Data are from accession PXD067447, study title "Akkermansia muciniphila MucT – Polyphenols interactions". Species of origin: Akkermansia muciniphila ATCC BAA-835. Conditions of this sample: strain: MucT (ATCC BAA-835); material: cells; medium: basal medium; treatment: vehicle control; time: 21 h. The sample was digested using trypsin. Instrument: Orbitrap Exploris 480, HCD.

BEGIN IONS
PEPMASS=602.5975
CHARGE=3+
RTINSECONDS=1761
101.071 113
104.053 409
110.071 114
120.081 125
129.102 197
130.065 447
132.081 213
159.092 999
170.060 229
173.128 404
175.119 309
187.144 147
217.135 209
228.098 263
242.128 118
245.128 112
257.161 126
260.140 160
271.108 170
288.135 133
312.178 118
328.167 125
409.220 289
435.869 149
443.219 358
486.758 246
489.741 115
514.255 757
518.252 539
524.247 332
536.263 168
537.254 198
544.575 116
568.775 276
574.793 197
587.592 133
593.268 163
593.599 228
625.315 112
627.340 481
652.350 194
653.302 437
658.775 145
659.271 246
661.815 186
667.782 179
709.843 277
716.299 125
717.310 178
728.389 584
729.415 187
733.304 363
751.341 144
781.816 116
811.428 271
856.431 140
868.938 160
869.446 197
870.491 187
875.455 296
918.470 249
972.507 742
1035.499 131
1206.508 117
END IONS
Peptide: ACSIM(ox)QCT(-h2o)NGFKDFSR
ID confidence: long shot, 20%
Next best: ACS(-h2o)IM(ox)QCTNGFKDFSR (long shot, 15%)
Too few site-determining ions to place the modification firmly.
Explained peaks for the leading candidate: 101.071 (imm(Q)), 104.053 (imm(M)), 120.081 (imm(F)), 175.119 (y1), 245.128 (y2-NH3), 409.220 (y3), 518.252 (y9-H2O^2), 524.247 (y4), 856.431 (y7), 1035.499 (y9-H2O)